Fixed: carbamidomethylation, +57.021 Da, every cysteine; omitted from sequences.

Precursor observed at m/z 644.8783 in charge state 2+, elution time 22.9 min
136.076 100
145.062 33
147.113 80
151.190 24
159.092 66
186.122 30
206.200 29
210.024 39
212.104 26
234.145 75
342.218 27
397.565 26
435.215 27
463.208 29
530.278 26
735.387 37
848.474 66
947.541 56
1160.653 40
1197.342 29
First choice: KNVVLADTTISK
Certainty: confident, 99%
Not ruled out: none close
Mods: none
Calculated mass: 1287.7398 Da
Bond coverage: 6 of 11
Neutral mass: 1287.742 Da
Residues the ladder does not order: N2-V3, A6-I10
Fragment assignments: [(147.113, "y1"), (234.145, "y2"), (342.218, "b3"), (735.387, "y7"), (848.474, "y8"), (947.541, "y9"), (1160.653, "y11")]

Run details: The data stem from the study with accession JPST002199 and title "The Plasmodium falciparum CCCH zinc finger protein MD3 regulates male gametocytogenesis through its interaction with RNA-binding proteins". Sample conditions: organism: Plasmodium falciparum. Proteins were subjected to digestion with trypsin. Ion dissociation was performed by HCD.